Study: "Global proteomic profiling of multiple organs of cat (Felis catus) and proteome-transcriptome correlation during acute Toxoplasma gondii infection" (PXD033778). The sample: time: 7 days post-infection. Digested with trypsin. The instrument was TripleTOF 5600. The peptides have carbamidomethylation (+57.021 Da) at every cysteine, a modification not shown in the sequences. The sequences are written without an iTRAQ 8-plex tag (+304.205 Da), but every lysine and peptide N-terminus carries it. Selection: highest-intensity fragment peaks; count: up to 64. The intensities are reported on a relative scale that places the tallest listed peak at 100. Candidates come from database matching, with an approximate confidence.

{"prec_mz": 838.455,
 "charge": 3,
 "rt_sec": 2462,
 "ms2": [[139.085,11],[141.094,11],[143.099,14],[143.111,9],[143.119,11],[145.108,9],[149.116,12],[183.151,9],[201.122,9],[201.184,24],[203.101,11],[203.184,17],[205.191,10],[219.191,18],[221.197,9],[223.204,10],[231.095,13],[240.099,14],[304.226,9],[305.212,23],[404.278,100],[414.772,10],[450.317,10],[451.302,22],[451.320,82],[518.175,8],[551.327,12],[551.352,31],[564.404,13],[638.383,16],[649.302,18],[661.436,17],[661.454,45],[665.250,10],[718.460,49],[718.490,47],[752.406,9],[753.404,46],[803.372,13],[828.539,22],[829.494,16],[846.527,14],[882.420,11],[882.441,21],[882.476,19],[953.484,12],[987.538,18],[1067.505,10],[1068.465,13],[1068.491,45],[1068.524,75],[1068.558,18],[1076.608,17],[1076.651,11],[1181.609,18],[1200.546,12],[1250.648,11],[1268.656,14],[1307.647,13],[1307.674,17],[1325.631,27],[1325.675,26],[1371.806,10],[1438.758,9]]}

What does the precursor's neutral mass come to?
First m/z − 1.00728, then × 3: 2512.343 Da.

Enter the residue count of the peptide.
Number of residues: 18.

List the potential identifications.
VFSNEADLSGITEQGPLK (confident)

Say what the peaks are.
305.212,tag ion
404.278,b1
451.320,y1
551.352,b2
564.404,y2
638.383,b3
661.454,y3
718.490,y4
829.494,y5-17
846.527,y5
1076.608,y7
1307.647,b10-17

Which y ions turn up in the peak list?
y1, y2, y3, y4, y5 and y7.

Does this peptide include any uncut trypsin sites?
Zero missed sites.

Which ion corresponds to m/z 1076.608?
At m/z 1076.608 the ion is y7, which denotes the last 7 residues (TEQGPLK), charge 1+.

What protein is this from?
Serpin domain-containing protein (SERPINA4, A0ABI7Y024), residues 402 to 419.